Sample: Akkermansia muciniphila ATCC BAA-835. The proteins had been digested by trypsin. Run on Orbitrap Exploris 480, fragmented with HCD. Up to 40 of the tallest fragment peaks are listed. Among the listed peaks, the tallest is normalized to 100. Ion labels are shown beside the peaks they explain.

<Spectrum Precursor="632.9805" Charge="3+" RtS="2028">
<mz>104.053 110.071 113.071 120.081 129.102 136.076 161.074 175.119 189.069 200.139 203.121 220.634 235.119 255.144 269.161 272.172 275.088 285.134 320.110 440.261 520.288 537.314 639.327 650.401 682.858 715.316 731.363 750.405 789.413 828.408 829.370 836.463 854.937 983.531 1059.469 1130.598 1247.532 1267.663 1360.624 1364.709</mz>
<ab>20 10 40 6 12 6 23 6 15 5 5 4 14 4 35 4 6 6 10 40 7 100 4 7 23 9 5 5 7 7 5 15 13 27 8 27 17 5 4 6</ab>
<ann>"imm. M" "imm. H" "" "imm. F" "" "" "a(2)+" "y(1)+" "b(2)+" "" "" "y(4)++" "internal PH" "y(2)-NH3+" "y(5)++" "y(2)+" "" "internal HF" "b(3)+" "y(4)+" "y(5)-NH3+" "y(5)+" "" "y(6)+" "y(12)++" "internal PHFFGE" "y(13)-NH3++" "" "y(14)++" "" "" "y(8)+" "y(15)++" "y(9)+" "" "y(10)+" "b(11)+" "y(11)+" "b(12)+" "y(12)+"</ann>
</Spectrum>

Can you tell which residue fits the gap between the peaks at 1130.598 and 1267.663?
Measured gap 137.065 versus residue mass 137.059: a match to histidine (H).

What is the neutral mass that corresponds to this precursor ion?
Multiplying (m/z − 1.00728) by 3 gives a neutral mass of 1895.920 Da.

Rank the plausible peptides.
GMMVNPHFFGEIPPAPR
Chance of being right: 0.99
Competing matches: -

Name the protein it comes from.
Glycosyltransferase (Amuc_0944, B2UQP1), residues 192 to 208.

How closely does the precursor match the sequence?
Taking 632.9798 as the calculated m/z, the error equals +1.2 ppm.

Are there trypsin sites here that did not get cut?
Zero.